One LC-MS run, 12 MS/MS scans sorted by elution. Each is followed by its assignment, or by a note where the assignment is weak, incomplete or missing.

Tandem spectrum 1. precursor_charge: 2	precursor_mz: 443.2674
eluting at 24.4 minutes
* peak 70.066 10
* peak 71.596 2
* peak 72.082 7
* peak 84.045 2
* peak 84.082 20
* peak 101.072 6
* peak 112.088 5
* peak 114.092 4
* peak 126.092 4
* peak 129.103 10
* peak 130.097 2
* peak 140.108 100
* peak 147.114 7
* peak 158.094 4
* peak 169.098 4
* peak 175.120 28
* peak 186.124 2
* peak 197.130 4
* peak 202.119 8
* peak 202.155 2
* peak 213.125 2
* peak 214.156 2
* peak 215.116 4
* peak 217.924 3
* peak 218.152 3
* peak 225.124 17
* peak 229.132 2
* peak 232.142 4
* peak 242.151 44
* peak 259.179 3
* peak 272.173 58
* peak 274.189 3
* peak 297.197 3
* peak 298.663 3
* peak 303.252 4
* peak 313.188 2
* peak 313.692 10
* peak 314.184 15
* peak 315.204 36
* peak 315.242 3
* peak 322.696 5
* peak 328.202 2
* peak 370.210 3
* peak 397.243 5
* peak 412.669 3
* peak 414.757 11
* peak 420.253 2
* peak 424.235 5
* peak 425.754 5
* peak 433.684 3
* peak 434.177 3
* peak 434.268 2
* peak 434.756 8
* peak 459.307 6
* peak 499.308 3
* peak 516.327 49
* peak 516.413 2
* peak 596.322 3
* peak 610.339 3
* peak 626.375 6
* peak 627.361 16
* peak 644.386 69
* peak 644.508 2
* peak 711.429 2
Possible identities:
#1 GK[+56.0262]QGGKVR, probability 90%
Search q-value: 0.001 | Taxon: Homo sapiens | Order not shown by the fragments: G5-K6
Ion assignments: 72.082: Imm-V, 84.045: Imm-Q-NH3, 84.082: Imm-K-NH3, 101.072: Imm-Q, 112.088: Imm-R-NH3, 158.094: y1-NH3, 175.120: y1, 186.124: GK internal, 214.156: a2, 225.124: b2-NH3, 242.151: b2, 274.189: y2, 313.188: K[+56.0262]Q internal, 314.184: y6-NH3^2+, 322.696: y6^2+, 370.210: b3, 414.757: y7^2+, 434.268: precursor-H2O^2+, 434.756: precursor-NH3^2+, 459.307: y4, 516.327: y5, 627.361: y6-NH3, 644.386: y6

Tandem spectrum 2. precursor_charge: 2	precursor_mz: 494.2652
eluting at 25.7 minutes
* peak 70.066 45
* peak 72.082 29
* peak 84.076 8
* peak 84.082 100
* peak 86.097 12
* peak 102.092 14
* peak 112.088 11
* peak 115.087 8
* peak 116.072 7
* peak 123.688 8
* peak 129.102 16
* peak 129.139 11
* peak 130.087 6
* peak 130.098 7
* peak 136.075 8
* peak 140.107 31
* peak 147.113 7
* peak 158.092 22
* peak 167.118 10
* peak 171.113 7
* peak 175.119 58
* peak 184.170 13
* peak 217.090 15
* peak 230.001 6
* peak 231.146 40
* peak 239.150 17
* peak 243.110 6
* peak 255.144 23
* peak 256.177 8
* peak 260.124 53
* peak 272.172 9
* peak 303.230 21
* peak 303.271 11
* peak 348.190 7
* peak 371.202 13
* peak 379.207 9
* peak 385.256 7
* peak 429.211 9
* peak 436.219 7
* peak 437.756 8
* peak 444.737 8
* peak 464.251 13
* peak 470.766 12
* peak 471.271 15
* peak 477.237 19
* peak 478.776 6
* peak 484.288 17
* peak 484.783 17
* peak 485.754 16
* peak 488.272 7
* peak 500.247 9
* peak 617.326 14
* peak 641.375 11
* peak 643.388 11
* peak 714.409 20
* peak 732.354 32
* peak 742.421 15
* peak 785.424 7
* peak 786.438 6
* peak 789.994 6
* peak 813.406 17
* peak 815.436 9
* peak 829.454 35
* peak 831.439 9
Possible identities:
#1 VRDEK[+56.0262]ER, probability 80%
#2 VRDLEAER, probability 10%
#3 anything else, probability 10%
Another sequence also explains some of the peaks.
Ion assignments, assuming the first: 72.082: Imm-V, 112.088: Imm-R-NH3, 158.092: y1-NH3, 175.119: y1, 239.150: b2-NH3, 256.177: b2, 371.202: b3, 436.219: y6-NH3^2+, 485.754: precursor-NH3^2+, 500.247: b4, 617.326: y4, 732.354: y5, 813.406: b6

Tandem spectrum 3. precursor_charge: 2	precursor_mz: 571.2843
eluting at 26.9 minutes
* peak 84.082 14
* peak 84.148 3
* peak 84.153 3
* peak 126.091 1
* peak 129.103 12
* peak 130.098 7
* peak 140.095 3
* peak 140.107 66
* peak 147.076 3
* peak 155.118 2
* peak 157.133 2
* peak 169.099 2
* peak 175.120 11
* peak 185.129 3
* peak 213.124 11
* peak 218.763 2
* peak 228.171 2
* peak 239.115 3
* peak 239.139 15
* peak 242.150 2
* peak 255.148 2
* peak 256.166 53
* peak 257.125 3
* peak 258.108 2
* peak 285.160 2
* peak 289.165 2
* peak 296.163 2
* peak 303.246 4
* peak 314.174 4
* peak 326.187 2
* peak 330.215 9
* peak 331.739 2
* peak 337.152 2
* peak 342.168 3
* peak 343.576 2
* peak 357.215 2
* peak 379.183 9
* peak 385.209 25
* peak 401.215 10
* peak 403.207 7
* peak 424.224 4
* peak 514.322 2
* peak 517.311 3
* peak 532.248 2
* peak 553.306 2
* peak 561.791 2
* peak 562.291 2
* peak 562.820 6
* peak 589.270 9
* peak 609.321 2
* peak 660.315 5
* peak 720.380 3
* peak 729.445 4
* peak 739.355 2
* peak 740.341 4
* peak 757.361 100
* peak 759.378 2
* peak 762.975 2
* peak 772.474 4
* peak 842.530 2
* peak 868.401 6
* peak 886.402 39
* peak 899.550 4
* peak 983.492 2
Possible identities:
#1 AK[+56.0262]EPAGENGGR, probability 90%
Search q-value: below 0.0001 | Taxon: Homo sapiens | Order not shown by the fragments: A1-K2
Ion assignments: 169.099: PA internal, 175.120: y1, 228.171: a2, 239.139: b2-NH3, 256.166: b2, 258.108: AGE internal, 289.165: y3, 296.163: K[+56.0262]E-H2O internal, 314.174: K[+56.0262]E internal, 357.215: a3, 379.183: y8^2+, 385.209: b3, 403.207: y4, 532.248: y5, 553.306: b5, 589.270: y6, 660.315: y7, 739.355: b7, 740.341: y8-NH3, 757.361: y8, 868.401: y9-H2O, 886.402: y9

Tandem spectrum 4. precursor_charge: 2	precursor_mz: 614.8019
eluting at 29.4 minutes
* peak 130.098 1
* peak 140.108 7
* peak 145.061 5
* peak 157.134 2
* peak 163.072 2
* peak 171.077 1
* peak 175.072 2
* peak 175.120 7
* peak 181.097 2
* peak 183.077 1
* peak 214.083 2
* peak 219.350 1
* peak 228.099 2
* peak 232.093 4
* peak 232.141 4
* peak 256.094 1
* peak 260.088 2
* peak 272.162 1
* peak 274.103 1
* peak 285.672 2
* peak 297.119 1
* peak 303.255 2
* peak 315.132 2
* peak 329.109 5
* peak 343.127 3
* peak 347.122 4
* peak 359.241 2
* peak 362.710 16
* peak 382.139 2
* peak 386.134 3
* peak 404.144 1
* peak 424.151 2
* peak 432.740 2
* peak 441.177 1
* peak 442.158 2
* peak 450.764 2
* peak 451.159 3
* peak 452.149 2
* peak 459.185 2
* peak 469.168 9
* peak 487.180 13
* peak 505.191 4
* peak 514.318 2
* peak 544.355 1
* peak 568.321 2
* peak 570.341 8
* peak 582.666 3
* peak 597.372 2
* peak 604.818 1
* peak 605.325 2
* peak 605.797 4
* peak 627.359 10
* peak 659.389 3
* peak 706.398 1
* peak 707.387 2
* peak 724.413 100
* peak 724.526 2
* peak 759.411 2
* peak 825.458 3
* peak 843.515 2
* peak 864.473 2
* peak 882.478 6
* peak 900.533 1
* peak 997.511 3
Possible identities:
#1 SGSDGTPGPGK[+56.0262]GR, probability 90%
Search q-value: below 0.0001 | Taxon: Homo sapiens | Order not shown by the fragments: S1-G2, P9-K11
Ion assignments: 145.061: b2, 175.120: y1, 214.083: b3-H2O, 232.093: b3, 232.141: y2, 256.094: DGT-H2O internal, 260.088: GSD internal, 274.103: DGT internal, 329.109: b4-H2O, 347.122: b4, 362.710: y7^2+, 386.134: b5-H2O, 404.144: b5, 432.740: y9-H2O^2+, 487.180: b6-H2O, 505.191: b6, 570.341: y5, 605.797: precursor-H2O^2+, 627.359: y6, 707.387: y7-NH3, 724.413: y7, 825.458: y8, 864.473: y9-H2O, 882.478: y9, 997.511: y10

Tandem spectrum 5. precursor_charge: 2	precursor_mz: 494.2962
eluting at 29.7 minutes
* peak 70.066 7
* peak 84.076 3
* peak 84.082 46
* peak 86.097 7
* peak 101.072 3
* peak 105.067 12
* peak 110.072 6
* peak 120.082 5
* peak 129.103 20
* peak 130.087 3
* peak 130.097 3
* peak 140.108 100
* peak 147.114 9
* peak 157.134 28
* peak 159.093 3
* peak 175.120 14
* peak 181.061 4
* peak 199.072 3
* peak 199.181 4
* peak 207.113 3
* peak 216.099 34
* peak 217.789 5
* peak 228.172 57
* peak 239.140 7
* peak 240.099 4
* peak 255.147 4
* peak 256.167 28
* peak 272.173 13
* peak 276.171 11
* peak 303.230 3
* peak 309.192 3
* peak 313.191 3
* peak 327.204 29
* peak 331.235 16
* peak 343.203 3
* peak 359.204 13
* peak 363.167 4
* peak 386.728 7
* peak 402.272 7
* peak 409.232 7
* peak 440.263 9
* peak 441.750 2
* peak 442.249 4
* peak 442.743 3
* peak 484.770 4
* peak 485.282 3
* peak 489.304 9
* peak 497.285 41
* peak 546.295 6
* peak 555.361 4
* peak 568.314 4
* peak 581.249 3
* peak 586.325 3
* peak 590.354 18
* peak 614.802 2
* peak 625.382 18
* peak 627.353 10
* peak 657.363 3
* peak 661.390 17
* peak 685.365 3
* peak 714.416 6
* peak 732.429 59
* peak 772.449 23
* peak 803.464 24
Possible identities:
#1 K[+56.0262]AAATSAK[+56.0262]K, probability 85%
#2 anything else, probability 15%
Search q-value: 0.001 | Taxon: Homo sapiens | Order not shown by the fragments: none
Ion assignments: 84.082: Imm-K-NH3, 129.103: y1-H2O, 130.087: y1-NH3, 147.114: y1, 157.134: a1, 228.172: a2, 239.140: b2-NH3, 256.167: b2, 309.192: b3-H2O, 327.204: b3, 331.235: y2, 402.272: y3, 489.304: y4, 568.314: b6-H2O, 586.325: b6, 590.354: y5, 657.363: b7, 661.390: y6, 714.416: y7-H2O, 732.429: y7, 803.464: y8

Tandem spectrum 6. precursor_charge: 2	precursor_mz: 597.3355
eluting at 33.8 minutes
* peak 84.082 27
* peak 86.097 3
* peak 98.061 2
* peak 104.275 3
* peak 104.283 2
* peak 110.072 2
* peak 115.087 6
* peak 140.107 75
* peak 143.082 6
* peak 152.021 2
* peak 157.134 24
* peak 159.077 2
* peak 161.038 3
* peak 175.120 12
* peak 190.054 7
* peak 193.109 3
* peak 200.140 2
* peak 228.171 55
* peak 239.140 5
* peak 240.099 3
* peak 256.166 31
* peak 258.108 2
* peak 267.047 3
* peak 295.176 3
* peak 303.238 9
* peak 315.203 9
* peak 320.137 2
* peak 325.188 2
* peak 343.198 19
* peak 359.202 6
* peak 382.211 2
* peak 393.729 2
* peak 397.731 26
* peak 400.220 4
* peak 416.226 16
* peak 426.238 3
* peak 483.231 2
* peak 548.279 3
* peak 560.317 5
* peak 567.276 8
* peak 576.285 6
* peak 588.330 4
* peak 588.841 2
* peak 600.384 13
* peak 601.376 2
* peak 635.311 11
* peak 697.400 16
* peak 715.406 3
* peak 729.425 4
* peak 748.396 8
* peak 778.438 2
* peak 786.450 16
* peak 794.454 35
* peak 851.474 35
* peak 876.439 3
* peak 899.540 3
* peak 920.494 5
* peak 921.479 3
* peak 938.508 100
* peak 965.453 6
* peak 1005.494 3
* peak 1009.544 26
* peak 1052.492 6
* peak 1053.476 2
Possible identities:
#1 K[+56.0262]ASGPPK[+56.0262]GPSR, probability 90%
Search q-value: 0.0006 | Taxon: Homo sapiens | Order not shown by the fragments: P6-K7, P9-S10
Ion assignments: 157.134: a1, 159.077: AS internal, 175.120: y1, 228.171: a2, 239.140: b2-NH3, 256.166: b2, 315.203: a3, 325.188: b3-H2O, 343.198: b3, 359.202: y3, 382.211: b4-H2O, 397.731: y7^2+, 400.220: b4, 416.226: y4, 426.238: y8^2+, 588.330: precursor-H2O^2+, 697.400: y6, 794.454: y7, 851.474: y8, 920.494: y9-H2O, 921.479: y9-NH3, 938.508: y9, 1009.544: y10

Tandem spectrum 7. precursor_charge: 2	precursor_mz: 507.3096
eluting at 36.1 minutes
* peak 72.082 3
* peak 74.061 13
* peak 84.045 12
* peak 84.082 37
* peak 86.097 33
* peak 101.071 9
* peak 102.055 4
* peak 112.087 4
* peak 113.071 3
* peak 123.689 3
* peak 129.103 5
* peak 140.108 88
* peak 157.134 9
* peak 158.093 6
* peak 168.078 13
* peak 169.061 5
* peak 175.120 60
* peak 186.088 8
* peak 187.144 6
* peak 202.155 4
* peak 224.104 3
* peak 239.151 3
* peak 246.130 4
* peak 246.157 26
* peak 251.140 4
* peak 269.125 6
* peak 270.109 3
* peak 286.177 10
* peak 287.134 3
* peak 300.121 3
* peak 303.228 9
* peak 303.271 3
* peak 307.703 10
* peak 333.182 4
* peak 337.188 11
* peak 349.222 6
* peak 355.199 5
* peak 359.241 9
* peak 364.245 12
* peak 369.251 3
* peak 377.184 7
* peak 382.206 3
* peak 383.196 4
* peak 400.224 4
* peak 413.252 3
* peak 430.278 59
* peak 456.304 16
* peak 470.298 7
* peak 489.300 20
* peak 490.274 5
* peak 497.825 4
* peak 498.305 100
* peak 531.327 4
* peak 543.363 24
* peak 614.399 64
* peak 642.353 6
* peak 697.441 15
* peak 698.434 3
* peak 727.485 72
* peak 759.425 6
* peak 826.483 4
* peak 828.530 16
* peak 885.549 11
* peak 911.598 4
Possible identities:
#1 QGTLK[+56.0262]K[+56.0262]AR, probability 90%
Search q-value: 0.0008 | Taxon: Homo sapiens | Order not shown by the fragments: none
Ion assignments: 74.061: Imm-T, 84.045: Imm-Q-NH3, 86.097: Imm-L/I, 101.071: a1, 112.087: Imm-R-NH3, 158.093: a2, 168.078: b2-H2O, 169.061: b2-NH3, 175.120: y1, 186.088: b2, 246.157: y2, 269.125: b3-H2O, 270.109: b3-NH3, 287.134: b3, 307.703: y4^2+, 364.245: y5^2+, 369.251: K[+56.0262]K[+56.0262] internal, 382.206: b4-H2O, 383.196: b4-NH3, 400.224: b4, 413.252: y3-NH3, 430.278: y3, 498.305: precursor-H2O^2+, 614.399: y4, 727.485: y5, 828.530: y6, 885.549: y7

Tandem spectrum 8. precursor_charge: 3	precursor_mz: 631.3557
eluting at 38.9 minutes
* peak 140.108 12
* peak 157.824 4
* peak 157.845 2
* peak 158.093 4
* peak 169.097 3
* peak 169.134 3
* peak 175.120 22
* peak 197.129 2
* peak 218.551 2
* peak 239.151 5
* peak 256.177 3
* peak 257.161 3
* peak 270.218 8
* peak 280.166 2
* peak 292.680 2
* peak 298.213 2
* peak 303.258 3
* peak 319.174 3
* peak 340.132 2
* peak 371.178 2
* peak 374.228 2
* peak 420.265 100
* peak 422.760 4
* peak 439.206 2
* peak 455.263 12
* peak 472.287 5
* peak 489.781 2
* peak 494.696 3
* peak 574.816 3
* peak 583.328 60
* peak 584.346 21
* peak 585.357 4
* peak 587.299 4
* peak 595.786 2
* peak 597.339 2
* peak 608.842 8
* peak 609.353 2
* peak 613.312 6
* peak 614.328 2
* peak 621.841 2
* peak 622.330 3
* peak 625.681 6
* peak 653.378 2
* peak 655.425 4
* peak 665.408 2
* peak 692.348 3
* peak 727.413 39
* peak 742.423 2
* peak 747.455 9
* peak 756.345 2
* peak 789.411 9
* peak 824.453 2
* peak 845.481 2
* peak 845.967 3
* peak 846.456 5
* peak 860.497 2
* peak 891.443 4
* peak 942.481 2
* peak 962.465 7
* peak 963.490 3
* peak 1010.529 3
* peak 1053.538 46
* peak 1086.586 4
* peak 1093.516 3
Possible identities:
#1 K[+56.0262]LTGRDPNDVRPIQAR, probability 40%
#2 anything else, probability 60%
Ion assignments: 158.093: y1-NH3, 175.120: y1, 256.177: VR internal, 270.218: a2, 292.680: y5^2+, 298.213: b2, 420.265: y7^2+, 574.816: y10-NH3^2+, 583.328: y10^2+, 625.681: precursor-NH3^3+, 727.413: b6, 789.411: y14-NH3^2+, 1053.538: b9

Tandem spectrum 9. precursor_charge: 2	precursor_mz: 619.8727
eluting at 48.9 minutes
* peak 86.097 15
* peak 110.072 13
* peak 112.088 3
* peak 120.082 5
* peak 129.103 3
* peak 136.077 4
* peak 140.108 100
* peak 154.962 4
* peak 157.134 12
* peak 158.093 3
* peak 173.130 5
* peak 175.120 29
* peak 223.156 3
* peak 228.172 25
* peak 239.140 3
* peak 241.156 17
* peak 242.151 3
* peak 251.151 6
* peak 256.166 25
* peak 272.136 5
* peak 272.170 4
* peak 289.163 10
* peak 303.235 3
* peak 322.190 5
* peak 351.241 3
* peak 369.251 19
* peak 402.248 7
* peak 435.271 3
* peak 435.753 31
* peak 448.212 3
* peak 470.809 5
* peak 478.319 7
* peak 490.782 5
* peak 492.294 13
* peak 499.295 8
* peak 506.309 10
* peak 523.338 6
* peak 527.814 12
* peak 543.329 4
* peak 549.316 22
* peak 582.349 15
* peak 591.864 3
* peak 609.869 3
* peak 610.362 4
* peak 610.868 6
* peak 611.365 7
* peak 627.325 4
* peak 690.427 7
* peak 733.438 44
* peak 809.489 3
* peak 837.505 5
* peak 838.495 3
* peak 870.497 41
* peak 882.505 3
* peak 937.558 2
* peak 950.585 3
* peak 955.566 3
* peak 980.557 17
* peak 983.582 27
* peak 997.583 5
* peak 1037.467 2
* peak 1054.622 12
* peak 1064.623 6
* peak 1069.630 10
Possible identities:
#1 K[+56.0262]ALHK[+56.0262]FLNR, probability 80%
#2 [+56.0262]-KALHK[+56.0262]FLNR, probability 10%
The site of the modification is ambiguous.
Taxon: Homo sapiens
Ion assignments, assuming the first: 86.097: Imm-L/I, 110.072: Imm-H, 112.088: Imm-R-NH3, 120.082: Imm-F, 157.134: a1, 158.093: y1-NH3, 175.120: y1, 223.156: LH-CO internal, 228.172: a2, 239.140: b2-NH3, 251.151: LH internal, 256.166: b2, 272.136: y2-NH3, 289.163: y2, 322.190: HK[+56.0262] internal, 351.241: b3-H2O, 369.251: b3, 402.248: y3, 435.271: LHK[+56.0262] internal, 435.753: y6^2+, 492.294: y7^2+, 506.309: b4, 527.814: y8^2+, 549.316: y4, 610.868: precursor-H2O^2+, 611.365: precursor-NH3^2+, 690.427: b5, 733.438: y5, 837.505: b6, 870.497: y6, 950.585: b7, 983.582: y7, 1054.622: y8, 1064.623: b8

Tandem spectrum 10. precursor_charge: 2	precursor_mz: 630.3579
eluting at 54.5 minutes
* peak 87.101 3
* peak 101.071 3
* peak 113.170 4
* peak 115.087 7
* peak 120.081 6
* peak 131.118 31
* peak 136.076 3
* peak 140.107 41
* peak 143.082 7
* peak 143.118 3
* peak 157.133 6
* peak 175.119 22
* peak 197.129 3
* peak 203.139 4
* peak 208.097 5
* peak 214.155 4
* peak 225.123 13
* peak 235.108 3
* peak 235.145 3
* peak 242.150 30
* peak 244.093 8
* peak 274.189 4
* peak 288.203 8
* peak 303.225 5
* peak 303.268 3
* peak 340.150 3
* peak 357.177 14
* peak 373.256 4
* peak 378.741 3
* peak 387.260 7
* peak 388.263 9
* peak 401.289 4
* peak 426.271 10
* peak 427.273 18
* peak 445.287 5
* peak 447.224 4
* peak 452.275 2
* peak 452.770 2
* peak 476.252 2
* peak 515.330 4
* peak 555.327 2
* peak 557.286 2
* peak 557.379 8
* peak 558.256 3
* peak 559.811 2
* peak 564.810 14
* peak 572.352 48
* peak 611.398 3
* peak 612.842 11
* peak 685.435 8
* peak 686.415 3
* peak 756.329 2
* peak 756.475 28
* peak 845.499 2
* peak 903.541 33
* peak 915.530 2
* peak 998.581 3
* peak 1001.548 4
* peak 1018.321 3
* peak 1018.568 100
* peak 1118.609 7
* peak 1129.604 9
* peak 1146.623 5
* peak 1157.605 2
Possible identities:
#1 LQDFK[+56.0262]GNILR, probability 90%
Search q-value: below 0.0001 | Taxon: Homo sapiens | Order not shown by the fragments: none
Ion assignments: 101.071: Imm-Q, 120.081: Imm-F, 175.119: y1, 214.155: a2, 225.123: b2-NH3, 242.150: b2, 244.093: QD internal, 288.203: y2, 340.150: b3-NH3, 357.177: b3, 378.741: y6^2+, 401.289: y3, 447.224: DFK[+56.0262] internal, 452.275: y7^2+, 515.330: y4, 555.327: y5-NH3, 564.810: y9-H2O^2+, 572.352: y5, 756.475: y6, 903.541: y7, 1001.548: y8-NH3, 1018.568: y8, 1129.604: y9-NH3, 1146.623: y9

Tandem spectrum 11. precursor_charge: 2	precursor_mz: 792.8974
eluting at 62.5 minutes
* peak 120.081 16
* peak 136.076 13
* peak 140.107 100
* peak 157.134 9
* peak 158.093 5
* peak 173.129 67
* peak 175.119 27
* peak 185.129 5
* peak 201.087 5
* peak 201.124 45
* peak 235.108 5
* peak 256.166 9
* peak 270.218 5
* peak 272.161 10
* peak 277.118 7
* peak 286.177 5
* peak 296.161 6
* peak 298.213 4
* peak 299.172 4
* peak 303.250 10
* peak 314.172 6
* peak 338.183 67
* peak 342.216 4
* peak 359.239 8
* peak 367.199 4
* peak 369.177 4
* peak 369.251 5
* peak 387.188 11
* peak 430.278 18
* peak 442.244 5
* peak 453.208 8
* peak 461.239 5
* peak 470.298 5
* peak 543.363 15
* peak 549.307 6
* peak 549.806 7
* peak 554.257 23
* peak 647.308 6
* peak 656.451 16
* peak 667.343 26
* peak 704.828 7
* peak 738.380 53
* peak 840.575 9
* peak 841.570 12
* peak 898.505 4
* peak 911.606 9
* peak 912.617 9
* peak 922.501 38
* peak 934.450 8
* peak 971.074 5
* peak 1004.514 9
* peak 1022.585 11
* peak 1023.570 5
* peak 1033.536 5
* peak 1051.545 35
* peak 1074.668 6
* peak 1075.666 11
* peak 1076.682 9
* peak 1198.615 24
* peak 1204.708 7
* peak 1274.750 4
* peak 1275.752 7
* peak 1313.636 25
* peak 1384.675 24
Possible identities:
#1 SLADFEK[+56.0262]ALTDYR, probability 90%
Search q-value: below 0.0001 | Taxon: Homo sapiens | Order not shown by the fragments: S1-L2
Ion assignments: 120.081: Imm-F, 136.076: Imm-Y, 157.134: LA-CO internal, 158.093: y1-NH3, 173.129: a2, 175.119: y1, 185.129: LA internal, 201.124: b2, 256.166: K[+56.0262]A internal, 272.161: b3, 277.118: FE internal, 286.177: ALT internal, 296.161: EK[+56.0262]-H2O internal, 314.172: EK[+56.0262] internal, 338.183: y2, 369.177: b4-H2O, 369.251: K[+56.0262]AL internal, 387.188: b4, 453.208: y3, 461.239: FEK[+56.0262] internal, 470.298: K[+56.0262]ALT internal, 554.257: y4, 667.343: y5, 738.380: y6, 922.501: y7, 1033.536: y8-H2O, 1051.545: y8, 1198.615: y9, 1313.636: y10, 1384.675: y11

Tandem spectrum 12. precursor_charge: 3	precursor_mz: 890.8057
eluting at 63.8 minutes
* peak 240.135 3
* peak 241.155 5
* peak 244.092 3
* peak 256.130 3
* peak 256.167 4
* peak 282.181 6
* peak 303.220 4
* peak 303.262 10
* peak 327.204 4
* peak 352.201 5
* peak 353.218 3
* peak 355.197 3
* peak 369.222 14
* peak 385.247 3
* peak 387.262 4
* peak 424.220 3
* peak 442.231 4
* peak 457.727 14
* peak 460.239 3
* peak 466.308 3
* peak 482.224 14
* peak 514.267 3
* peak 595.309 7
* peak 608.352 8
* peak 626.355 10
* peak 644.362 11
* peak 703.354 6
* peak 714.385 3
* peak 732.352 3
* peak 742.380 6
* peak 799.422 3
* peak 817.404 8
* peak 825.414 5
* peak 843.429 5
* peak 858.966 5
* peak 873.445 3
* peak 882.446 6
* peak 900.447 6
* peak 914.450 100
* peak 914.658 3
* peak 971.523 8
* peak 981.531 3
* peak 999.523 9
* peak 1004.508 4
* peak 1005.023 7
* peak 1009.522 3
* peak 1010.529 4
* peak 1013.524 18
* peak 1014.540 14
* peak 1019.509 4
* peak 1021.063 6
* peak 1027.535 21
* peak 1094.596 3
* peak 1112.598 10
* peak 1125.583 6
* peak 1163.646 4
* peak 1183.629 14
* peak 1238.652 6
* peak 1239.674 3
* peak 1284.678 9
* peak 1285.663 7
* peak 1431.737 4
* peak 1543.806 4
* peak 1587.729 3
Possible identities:
#1 ASTSLK[+56.0262]PPTADLFTGVLPNGYNPPR at M+1, probability 90%
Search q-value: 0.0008 | Taxon: Homo sapiens | Order not shown by the fragments: A1-L5, P7-D11, G20-N22, P23-R25
Ion assignments: 282.181: K[+56.0262]P internal, 352.201: y3-NH3, 369.222: y3, 385.247: SLK[+56.0262] internal, 442.231: b5-H2O, 457.727: y8^2+, 460.239: b5, 482.224: PPTAD internal, 514.267: y9^2+, 595.309: PPTADL internal, 626.355: b6-H2O, 644.362: b6, 703.354: y6, 817.404: y7, 914.450: y8, 1004.508: y19-H2O^2+, 1005.023: y19-NH3^2+, 1013.524: y19^2+, 1027.535: y9, 1125.583: b11, 1183.629: y11, 1238.652: b12, 1284.678: y12, 1431.737: y13, 1543.806: b15

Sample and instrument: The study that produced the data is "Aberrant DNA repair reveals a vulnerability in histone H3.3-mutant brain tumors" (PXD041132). The sample material stems from Homo sapiens. The study asks how pediatric glioma histone H3.3 mutations (K27M, G34R, G34V) affect histone modifications alongside aberrant DNA repair. U2OS cells expressing SNAP-tagged wild-type or mutant H3.3 were extracted, and histone bands were profiled for post-translational modifications by label-free LC-MS/MS, with solvent blanks included. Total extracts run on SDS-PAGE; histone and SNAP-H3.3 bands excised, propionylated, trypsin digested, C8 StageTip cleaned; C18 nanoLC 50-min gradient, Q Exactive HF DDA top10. The sample: strain: U2OS; material: cells (histone gel bands from total extract). Protein cleavage by trypsin. Mass spectrometer Q Exactive HF, fragmentation HCD.